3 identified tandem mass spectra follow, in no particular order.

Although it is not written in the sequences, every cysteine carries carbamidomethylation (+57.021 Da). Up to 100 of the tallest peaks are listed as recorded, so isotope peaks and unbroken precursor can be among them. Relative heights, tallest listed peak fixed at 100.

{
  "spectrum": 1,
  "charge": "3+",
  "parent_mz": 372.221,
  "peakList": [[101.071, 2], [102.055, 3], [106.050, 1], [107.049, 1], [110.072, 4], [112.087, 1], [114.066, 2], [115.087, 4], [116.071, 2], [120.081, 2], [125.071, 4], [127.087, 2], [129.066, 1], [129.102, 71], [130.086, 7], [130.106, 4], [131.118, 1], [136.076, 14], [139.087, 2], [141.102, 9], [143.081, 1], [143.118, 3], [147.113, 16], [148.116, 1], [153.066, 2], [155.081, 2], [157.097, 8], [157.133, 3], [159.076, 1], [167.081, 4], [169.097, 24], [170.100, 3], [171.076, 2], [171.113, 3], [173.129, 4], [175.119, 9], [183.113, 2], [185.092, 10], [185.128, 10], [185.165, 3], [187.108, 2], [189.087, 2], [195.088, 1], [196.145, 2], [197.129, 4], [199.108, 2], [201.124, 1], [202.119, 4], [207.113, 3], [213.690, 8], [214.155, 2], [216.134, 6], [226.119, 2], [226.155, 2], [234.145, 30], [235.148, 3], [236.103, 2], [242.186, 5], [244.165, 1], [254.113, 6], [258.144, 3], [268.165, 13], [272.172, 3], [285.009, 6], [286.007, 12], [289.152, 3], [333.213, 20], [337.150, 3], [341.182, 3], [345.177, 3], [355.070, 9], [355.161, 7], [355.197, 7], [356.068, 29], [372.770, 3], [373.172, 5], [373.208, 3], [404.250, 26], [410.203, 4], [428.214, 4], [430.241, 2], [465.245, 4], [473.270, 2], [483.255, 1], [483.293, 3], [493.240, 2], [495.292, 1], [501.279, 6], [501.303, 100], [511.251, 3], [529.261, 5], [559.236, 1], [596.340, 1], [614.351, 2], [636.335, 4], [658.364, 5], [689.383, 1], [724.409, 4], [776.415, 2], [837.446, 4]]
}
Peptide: IKPSSTPAVSK (almost certain, 99%)
Marked peaks: [(129.102, "y1-H2O"), (130.086, "y1-NH3"), (130.106, "y1-H2O iso1"), (147.113, "y1"), (148.116, "y1 iso1"), (216.134, "y2-H2O"), (234.145, "y2"), (235.148, "y2 iso1"), (242.186, "b2"), (258.144, "int(AVS)"), (268.165, "int(PAV)"), (333.213, "y3"), (355.197, "int(PAVS)"), (373.172, "int(PSST)"), (404.250, "y4"), (483.293, "y5-H2O"), (495.292, "b5-H2O"), (501.303, "y5"), (596.340, "b6-H2O"), (614.351, "b6"), (689.383, "y7"), (776.415, "y8")]

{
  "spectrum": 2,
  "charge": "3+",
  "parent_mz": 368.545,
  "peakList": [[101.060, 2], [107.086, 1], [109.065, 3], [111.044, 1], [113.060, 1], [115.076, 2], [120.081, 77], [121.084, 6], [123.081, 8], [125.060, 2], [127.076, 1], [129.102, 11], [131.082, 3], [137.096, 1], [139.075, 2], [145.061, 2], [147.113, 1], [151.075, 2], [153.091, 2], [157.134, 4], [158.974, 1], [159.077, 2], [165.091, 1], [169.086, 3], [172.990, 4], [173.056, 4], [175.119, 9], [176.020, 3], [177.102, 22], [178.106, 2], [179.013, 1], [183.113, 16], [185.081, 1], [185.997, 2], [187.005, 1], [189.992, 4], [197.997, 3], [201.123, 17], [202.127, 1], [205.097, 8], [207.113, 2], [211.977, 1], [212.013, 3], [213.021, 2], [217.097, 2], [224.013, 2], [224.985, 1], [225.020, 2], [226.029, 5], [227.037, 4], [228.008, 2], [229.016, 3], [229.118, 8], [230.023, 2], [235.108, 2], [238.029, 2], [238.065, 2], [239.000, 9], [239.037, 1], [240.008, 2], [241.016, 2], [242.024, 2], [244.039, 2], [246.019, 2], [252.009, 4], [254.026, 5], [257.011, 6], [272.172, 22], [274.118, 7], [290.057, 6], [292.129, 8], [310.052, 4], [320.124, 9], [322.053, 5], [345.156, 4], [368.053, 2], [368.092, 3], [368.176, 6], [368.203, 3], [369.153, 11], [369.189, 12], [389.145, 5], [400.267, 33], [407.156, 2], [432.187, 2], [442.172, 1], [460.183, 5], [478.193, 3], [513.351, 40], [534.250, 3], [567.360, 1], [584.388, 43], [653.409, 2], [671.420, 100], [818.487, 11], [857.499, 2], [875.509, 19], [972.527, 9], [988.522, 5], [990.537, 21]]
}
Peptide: LDGFSAIKPR (almost certain, 99%)
Marked peaks: [(120.081, "imm(F)"), (121.084, "imm(F) iso1"), (131.082, "int(SA-CO)"), (145.061, "int(DG-CO)"), (159.077, "int(SA)"), (173.056, "int(DG)"), (175.119, "y1"), (177.102, "int(GF-CO)"), (178.106, "int(GF-CO) iso1"), (201.123, "a2"), (202.127, "a2 iso1"), (205.097, "int(GF)"), (207.113, "int(FS-CO)"), (217.097, "int(FS-H2O)"), (229.118, "b2"), (235.108, "int(FS)"), (272.172, "y2"), (274.118, "int(GFS-H2O)"), (292.129, "int(GFS)"), (320.124, "int(DGF)"), (400.267, "y3"), (407.156, "int(DGFS)"), (513.351, "y4"), (567.360, "y5-NH3"), (584.388, "y5"), (653.409, "y6-H2O"), (671.420, "y6"), (818.487, "y7"), (857.499, "y8-H2O"), (875.509, "y8"), (972.527, "y9-H2O"), (990.537, "y9")]

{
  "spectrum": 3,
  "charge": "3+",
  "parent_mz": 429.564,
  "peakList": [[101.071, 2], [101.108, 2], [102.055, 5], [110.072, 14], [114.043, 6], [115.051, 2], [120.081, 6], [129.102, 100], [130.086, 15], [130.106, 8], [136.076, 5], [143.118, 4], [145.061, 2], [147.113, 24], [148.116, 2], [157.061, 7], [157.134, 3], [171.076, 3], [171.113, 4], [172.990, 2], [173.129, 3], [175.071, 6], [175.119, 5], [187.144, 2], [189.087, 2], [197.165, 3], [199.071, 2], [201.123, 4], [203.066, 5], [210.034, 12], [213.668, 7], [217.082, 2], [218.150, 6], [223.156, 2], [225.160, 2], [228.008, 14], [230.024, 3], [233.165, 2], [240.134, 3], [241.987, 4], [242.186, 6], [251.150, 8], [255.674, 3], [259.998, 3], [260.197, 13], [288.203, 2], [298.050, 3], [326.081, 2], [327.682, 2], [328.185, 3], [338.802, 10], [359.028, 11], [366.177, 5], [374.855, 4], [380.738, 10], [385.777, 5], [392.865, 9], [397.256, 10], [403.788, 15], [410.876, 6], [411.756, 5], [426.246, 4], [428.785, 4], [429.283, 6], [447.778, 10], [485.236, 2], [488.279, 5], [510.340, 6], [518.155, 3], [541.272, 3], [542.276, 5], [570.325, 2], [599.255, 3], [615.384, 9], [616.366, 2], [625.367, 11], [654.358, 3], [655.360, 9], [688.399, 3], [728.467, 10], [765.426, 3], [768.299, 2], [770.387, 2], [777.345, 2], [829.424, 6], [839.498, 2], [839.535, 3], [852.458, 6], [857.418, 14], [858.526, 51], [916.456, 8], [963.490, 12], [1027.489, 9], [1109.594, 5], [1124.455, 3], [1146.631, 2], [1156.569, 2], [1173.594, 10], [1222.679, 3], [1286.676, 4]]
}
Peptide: LKESGM[Oxidation]DLHLK (almost certain, 99%)
Marked peaks: [(101.108, "imm(K)"), (102.055, "imm(E)"), (110.072, "imm(H)"), (129.102, "y1-H2O"), (130.086, "y1-NH3"), (130.106, "y1-H2O iso1"), (147.113, "y1"), (148.116, "y1 iso1"), (225.160, "b2-NH3"), (242.186, "b2"), (255.674, "y4 2+"), (260.197, "y2"), (366.177, "int(DLH)"), (397.256, "y3"), (510.340, "y4"), (625.367, "y5"), (765.426, "y7-CH4SO"), (777.345, "b7"), (829.424, "y7"), (852.458, "y8-CH4SO"), (916.456, "y8"), (963.490, "b9-CH4SO"), (1027.489, "b9"), (1109.594, "y10-CH4SO"), (1156.569, "y10-NH3"), (1173.594, "y10"), (1286.676, "p")]

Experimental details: The sample material stems from Nicotiana benthamiana. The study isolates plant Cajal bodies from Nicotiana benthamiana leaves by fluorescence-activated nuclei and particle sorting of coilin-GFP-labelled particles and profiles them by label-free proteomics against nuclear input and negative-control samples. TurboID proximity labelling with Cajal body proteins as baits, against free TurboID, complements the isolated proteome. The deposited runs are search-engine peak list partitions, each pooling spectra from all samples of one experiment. Digestion enzyme: trypsin. Processing: isotope clusters collapsed and converted to charge 1; other peaks left as measured.